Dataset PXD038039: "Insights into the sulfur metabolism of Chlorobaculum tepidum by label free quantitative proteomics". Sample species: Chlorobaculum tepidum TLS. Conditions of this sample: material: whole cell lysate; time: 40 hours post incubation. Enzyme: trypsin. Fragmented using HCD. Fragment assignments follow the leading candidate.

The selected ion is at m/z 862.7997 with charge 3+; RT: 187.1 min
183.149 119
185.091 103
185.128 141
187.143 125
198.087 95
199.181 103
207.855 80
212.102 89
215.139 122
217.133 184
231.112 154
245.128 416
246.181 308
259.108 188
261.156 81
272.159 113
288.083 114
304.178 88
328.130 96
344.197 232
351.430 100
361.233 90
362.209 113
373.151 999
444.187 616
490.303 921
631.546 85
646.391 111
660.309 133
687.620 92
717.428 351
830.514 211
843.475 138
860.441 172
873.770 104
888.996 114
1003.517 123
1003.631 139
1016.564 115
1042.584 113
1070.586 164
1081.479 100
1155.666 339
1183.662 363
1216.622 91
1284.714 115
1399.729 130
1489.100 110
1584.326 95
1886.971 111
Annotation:
- 185.128: int AI
- 187.143: int IT-28
- 215.139: int IT
- 217.133: int PF-28
- 231.112: a2
- 245.128: int PF
- 246.181: y2
- 259.108: b2
- 304.178: int FR
- 344.197: int VPF
- 373.151: b3
- 444.187: b4
- 490.303: y4
- 646.391: y6
- 717.428: y7
- 830.514: y8
- 860.441: b7
- 1042.584: a9
- 1070.586: b9
- 1155.666: a10
- 1183.662: b10
- 1284.714: b11
- 1399.729: b12
Hits: {"(pyro)-QFNAIFRPLITDNGDALAGVPFVK": "99%"}
Mods: cyclisation to pyroglutamate on the N-terminus
Chemical formula: C121H184N30O33
Calculated monoisotopic mass: 2585.3642 Da
Error: +5.0 ppm
Share of listed intensity explained: 70%
Bonds covered: 13 of 23
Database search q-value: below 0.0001
Protein: Calcineurin-like phosphoesterase domain-containing protein (CT1595, Q8KC31)
Location: 116-139
Taxon: Chlorobaculum tepidum
Observed mass: 2585.377 Da